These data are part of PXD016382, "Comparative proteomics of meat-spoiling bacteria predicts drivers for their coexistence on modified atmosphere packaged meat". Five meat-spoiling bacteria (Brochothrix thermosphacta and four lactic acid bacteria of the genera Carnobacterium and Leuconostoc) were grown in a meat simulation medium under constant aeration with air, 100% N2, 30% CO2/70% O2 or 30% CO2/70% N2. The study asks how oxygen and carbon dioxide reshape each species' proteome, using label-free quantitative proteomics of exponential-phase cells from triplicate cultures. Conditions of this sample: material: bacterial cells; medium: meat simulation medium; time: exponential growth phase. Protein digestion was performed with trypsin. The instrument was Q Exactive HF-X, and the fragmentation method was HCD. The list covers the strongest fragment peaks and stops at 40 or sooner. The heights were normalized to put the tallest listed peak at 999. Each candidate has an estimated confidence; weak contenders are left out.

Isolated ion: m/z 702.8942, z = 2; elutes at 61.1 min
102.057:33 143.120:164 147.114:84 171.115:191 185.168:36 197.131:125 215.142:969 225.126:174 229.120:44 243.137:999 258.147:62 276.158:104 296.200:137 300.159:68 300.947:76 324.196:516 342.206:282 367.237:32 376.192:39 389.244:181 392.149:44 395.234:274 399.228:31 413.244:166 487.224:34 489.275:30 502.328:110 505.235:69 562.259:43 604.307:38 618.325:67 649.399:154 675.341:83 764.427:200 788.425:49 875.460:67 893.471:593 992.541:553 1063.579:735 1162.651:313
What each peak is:
y1 +K	147.114
y2 +E	276.158
y3 +L	389.244
y4 +L	502.328
y5 +F	649.399
y6 +D	764.427
y7 +E	893.471
y8 +V	992.541
y9 +A	1063.579
y10 +V	1162.651
b2 +EL	243.137
b3 +V	342.206
b4 +A	413.244
y2-18	258.147
y7-18	875.460
b2-18	225.126
b3-18	324.196
b4-18	395.234
a1	102.057
a2	215.142
int(VA-28)	143.120
int(VA)	171.115
int(VE)	229.120
int(AVE)	300.159
int(DFL)	376.192
int(EDF)	392.149
int(VAVE)	399.228
int(DFLL)	489.275
int(EDFL)	505.235
Peptide: ELVAVEDFLLEK
Reliability: 99%
Alternative assignments: none
Mods: none
Theoretical neutral mass: 1403.7548 Da
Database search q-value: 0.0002
Neutral mass: 1403.774 Da
Residues whose order the peaks leave open: E1-L2